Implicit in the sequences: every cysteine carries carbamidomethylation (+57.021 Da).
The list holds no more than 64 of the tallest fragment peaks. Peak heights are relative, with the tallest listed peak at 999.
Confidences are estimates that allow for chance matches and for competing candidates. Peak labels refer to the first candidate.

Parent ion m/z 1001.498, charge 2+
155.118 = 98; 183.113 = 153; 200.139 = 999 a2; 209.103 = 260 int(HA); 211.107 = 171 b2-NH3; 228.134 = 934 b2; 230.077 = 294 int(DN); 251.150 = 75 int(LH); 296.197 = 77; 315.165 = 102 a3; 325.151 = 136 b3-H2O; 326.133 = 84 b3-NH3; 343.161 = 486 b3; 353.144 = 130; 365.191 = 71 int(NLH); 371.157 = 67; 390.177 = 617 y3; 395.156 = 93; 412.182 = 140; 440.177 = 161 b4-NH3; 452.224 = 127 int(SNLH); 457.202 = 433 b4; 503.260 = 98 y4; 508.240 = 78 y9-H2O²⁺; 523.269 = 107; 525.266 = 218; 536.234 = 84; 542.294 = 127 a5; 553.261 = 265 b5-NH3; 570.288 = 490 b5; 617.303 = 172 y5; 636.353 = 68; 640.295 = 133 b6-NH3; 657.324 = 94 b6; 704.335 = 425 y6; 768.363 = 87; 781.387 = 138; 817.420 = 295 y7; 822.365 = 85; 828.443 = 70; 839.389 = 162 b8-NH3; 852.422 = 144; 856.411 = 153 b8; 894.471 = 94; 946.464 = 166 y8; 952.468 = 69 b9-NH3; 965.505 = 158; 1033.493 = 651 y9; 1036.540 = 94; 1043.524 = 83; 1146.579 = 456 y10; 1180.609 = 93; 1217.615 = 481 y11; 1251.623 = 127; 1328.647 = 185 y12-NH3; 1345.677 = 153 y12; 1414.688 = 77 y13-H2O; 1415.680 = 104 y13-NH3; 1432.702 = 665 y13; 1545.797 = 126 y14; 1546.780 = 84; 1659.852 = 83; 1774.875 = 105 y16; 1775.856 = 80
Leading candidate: NLDNLSQALSELSNLHAY [99%]
Modifications: none
Theoretical neutral mass: 2000.9803 Da
Share of listed intensity explained: 80%
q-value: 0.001
Organism: Taeniopygia guttata
Neutral mass: 2000.981 Da

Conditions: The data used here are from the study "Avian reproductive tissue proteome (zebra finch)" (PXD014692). The biological source of the sample is Taeniopygia guttata. Conditions of this sample: run type: fraction series; extract: RIPA buffer protein extract, SDS-PAGE in-gel tryptic digest. Protease used: trypsin. Instrument: Q Exactive, HCD.